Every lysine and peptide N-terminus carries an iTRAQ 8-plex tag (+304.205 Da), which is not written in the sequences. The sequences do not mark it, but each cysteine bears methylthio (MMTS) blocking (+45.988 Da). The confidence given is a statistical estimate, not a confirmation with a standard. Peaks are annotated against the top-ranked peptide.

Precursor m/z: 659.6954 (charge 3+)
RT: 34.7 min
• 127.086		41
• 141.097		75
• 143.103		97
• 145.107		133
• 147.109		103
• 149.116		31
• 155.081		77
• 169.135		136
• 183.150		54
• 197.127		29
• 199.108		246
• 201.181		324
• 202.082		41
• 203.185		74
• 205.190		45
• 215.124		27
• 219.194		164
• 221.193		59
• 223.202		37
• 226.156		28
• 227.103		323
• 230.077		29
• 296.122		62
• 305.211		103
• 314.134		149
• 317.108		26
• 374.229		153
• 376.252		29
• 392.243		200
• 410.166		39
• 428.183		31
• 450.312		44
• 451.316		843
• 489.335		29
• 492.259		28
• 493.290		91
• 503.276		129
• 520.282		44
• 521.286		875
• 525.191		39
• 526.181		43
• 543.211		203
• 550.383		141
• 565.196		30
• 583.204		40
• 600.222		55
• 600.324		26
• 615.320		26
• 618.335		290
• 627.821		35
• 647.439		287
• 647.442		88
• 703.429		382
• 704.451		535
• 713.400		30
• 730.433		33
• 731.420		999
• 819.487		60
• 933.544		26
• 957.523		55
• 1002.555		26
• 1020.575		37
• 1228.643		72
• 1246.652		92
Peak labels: y1 +K at 451.316; y2 +V at 550.383; y3 +P at 647.439; y4 +G at 704.451; y5 +D at 819.487; y6 +N at 933.544; y7 +S at 1020.575; y9 +PE at 1246.652; b1 +S at 392.243; b2 +E at 521.286; b3 +P at 618.335; b4 +I at 731.420; b6 +PE at 957.523; y7-H2O at 1002.555; y9-H2O at 1228.643; y9-NH3++ at 615.320; b2-H2O at 503.276; b3-H2O at 600.324; b4-H2O at 713.400; a2 at 493.290; a4 at 703.429; int GP-CO at 127.086; int GP at 155.081; int PV-CO at 169.135; int PV at 197.127; int EP-CO at 199.108; int SN at 202.082; int EP at 227.103; int ND at 230.077; int PES-H2O at 296.122; int PES at 314.134; int SND at 317.108; int PESNDG at 600.222; tag ion at 305.211
Proposed peptide: SEPIPESNDGPVK
Confidence: confident
Also possible: none
Calculated mass: 1976.0676 Da
Mass error: -1.6 ppm
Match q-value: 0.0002
From protein: Protein disulfide-isomerase A3 (PDIA3, P30101)
Protein positions: 367-379
Observed mass: 1976.064 Da

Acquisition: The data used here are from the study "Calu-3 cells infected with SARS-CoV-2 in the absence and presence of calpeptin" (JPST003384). Sampled organism(s): Homo sapiens. Sample details: strain: Calu-3; material: cells. Protease for the digest: trypsin. Acquisition was done on TripleTOF 5600.